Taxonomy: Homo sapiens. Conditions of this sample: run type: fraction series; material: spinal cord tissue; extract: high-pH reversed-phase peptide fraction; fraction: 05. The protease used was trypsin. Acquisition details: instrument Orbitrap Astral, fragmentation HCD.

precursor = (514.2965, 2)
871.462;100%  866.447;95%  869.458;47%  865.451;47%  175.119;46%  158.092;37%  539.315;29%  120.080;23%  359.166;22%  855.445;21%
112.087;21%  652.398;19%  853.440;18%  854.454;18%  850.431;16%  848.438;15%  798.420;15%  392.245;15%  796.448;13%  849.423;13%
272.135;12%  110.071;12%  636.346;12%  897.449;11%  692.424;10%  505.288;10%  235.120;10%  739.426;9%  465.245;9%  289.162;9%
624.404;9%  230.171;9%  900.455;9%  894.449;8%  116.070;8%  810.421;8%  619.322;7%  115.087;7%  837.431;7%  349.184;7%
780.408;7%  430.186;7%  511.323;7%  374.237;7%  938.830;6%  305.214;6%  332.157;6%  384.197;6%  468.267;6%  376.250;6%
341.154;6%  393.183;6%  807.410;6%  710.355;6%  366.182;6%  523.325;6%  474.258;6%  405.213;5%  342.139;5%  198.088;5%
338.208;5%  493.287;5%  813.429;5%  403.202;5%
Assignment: [TMTpro]-SFLSGGR (confidence 0.99)
Formula: C39[13C]7H75N11[15N]2O13; Calculated mass: 1026.5783 Da; Cleavages seen: 6 of 6; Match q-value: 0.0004; Protein: Plexin-B1 (PLXNB1, O43157); Protein's organism: Homo sapiens
Marked peaks: 175.119 = y1 | 289.162 = y3 | 636.346 = y6 | 392.245 = b1 | 539.315 = b2 | 652.398 = b3 | 739.426 = b4 | 796.448 = b5 | 158.092 = y1-NH3 | 272.135 = y3-NH3 | 359.166 = y4-NH3 | 619.322 = y6-NH3 | 511.323 = a2 | 624.404 = a3 | 505.288 = p-H2O(2+) | 405.213 = int(FLSG) | 112.087 = immonium R-NH3 | 120.080 = immonium F | 305.214 = cleaved tag